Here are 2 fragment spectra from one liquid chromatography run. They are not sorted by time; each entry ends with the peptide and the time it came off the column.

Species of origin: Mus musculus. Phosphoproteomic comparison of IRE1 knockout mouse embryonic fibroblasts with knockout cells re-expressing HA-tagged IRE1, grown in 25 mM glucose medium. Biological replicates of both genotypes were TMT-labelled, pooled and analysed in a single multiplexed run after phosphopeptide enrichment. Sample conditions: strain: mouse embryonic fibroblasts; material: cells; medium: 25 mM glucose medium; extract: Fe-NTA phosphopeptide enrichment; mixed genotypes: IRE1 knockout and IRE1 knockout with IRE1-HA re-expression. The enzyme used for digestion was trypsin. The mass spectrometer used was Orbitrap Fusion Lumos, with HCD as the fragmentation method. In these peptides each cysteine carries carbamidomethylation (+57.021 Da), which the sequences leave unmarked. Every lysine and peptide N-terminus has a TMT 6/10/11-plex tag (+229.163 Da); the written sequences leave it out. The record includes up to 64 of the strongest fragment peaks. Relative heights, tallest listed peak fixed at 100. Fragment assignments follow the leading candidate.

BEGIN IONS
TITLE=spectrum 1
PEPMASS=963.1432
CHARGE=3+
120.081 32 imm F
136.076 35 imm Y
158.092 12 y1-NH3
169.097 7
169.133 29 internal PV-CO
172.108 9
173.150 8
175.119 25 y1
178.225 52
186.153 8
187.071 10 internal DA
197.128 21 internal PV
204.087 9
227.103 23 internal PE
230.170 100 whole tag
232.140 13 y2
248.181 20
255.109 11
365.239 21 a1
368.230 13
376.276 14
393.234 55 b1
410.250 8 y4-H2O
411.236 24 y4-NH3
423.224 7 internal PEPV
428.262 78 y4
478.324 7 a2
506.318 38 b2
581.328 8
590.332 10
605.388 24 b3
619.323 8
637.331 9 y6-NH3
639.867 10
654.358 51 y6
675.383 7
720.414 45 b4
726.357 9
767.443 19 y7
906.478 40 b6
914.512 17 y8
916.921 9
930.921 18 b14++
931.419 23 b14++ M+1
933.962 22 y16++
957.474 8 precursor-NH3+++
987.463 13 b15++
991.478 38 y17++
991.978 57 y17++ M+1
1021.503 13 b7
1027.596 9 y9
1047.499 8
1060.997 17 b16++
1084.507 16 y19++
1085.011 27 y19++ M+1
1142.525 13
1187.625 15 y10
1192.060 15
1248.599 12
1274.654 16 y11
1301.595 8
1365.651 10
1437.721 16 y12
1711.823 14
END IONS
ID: YIVDADDRSGEYSCIFLPEPVGR [0.99]
RT: 178.9 min

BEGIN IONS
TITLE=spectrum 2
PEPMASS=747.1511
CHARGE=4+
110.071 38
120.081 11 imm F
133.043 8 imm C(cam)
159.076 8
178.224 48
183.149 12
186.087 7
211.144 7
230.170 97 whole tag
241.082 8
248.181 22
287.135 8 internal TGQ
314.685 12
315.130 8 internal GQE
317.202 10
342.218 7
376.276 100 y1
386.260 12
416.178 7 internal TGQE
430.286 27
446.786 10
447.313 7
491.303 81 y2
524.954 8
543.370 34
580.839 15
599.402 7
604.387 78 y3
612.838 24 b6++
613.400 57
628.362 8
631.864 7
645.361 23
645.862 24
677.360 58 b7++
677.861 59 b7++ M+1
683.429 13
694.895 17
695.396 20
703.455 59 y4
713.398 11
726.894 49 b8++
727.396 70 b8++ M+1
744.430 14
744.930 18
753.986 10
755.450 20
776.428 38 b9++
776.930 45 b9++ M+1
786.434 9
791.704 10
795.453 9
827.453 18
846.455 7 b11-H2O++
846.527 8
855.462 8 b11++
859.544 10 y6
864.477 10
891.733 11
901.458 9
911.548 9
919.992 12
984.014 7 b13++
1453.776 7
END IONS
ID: EKM[Oxidation]FVDEVVTGQECGVVLDK [0.99]
RT: 170.5 min